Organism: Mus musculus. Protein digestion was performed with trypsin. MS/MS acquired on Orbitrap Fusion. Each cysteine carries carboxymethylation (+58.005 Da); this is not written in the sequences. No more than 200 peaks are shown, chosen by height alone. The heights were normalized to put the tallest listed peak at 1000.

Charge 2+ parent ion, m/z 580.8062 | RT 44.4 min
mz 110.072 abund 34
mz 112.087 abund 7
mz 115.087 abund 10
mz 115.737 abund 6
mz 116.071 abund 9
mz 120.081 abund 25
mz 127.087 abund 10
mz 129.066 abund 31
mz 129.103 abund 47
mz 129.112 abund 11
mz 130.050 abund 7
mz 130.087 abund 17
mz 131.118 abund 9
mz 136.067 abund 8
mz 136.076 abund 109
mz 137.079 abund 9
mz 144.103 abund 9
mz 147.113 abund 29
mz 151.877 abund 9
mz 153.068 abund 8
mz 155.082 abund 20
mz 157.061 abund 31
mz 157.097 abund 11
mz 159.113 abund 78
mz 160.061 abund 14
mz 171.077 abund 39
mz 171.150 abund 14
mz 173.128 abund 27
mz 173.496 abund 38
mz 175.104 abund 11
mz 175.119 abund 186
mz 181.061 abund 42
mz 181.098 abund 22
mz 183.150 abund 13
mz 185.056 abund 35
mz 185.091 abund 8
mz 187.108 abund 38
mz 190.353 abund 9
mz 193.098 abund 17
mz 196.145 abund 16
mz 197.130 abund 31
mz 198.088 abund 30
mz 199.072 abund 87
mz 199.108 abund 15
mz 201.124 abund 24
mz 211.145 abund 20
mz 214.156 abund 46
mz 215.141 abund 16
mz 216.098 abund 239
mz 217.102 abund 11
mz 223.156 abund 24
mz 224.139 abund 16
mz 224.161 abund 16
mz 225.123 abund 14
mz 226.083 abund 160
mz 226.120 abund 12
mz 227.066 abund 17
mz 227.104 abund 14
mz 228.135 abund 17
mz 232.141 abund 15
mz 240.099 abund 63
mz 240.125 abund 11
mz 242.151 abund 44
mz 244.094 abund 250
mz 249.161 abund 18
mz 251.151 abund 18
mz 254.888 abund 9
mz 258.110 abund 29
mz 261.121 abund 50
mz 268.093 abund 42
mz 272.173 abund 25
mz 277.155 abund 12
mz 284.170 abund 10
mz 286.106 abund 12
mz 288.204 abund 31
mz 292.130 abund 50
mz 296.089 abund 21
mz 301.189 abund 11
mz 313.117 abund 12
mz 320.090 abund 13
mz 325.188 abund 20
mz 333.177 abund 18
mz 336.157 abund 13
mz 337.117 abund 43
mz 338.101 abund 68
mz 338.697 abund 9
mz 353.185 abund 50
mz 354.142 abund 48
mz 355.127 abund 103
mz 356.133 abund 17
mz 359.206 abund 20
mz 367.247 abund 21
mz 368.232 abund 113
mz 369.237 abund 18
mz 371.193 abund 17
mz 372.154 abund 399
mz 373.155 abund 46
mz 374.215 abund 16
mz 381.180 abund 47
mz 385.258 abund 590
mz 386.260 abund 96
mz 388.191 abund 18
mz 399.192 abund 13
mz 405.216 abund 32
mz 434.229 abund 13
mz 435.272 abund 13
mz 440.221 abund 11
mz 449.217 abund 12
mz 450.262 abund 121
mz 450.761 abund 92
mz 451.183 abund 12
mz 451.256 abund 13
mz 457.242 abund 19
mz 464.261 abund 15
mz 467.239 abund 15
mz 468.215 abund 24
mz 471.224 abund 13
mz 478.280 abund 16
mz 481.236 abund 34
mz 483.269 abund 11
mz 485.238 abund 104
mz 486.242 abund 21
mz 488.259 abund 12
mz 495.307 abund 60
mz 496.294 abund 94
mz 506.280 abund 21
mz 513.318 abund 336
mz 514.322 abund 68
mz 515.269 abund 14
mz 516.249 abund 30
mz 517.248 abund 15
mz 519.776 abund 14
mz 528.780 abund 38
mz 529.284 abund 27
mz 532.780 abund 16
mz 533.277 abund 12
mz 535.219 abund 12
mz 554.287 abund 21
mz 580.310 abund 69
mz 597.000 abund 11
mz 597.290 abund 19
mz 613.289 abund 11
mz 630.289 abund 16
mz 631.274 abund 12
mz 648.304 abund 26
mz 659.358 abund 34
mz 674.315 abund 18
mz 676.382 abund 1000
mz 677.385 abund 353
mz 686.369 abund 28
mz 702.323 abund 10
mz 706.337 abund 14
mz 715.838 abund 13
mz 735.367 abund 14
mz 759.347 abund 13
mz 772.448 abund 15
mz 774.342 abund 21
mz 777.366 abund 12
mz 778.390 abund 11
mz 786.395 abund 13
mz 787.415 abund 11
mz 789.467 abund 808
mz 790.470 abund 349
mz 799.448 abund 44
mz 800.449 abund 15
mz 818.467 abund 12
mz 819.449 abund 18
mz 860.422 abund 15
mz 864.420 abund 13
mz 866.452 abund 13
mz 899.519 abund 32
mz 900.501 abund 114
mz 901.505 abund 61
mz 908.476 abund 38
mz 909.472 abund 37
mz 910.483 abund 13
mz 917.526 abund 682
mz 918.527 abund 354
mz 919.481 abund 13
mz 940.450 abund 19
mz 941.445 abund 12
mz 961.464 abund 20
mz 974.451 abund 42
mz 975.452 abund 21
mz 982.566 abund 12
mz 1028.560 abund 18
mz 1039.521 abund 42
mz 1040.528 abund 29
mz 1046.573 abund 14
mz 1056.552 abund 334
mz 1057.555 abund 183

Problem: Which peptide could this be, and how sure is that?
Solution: NEQLYQPLR, very high, 99%

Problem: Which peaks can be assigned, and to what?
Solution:
* 112.087 = R-NH3 immonium
* 136.076 = Y immonium
* 137.079 = Y immonium isotope
* 175.119 = y1
* 183.150 = int(PL-CO)
* 211.145 = int(PL)
* 214.156 = int(QL-CO)
* 216.098 = a2
* 217.102 = a2 isotope
* 226.083 = b2-H2O
* 226.120 = int(QP)
* 227.066 = b2-NH3
* 240.099 = int(EQ-H2O)
* 242.151 = int(QL)
* 244.094 = b2
* 249.161 = int(LY-CO)
* 258.110 = int(EQ)
* 277.155 = int(LY)
* 288.204 = y2
* 292.130 = int(YQ)
* 338.697 = y5^2+
* 353.185 = int(EQL-H2O)
* 354.142 = b3-H2O
* 355.127 = b3-NH3
* 356.133 = b3-NH3 isotope
* 367.247 = y3-H2O
* 368.232 = y3-NH3
* 369.237 = y3-NH3 isotope
* 371.193 = int(EQL)
* 372.154 = b3
* 373.155 = b3 isotope
* 385.258 = y3
* 386.260 = y3 isotope
* 405.216 = int(QLY)
* 457.242 = a4
* 468.215 = b4-NH3
* 485.238 = b4
* 486.242 = b4 isotope
* 495.307 = y4-H2O
* 496.294 = y4-NH3
* 513.318 = y4
* 514.322 = y4 isotope
* 515.269 = y8-NH3^2+
* 533.277 = int(QLYQ)
* 630.289 = b5-H2O
* 631.274 = b5-NH3
* 648.304 = b5
* 659.358 = y5-NH3
* 676.382 = y5
* 677.385 = y5 isotope
* 789.467 = y6
* 790.470 = y6 isotope
* 900.501 = y7-NH3
* 901.505 = y7-NH3 isotope
* 917.526 = y7
* 918.527 = y7 isotope
* 1028.560 = y8-H2O
* 1046.573 = y8

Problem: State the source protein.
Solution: T-cell surface glycoprotein CD3 delta chain (Cd3d, P04235), residues 145 to 153.

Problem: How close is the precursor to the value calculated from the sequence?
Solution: Theoretical m/z 580.8066; mass error -0.6 ppm.

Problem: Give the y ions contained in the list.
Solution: y1, y2, y3, y4, y5, y6, y7 and y8.

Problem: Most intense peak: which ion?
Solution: That peak, m/z 676.382, is y5: the last 5 residues (YQPLR), charge 1+.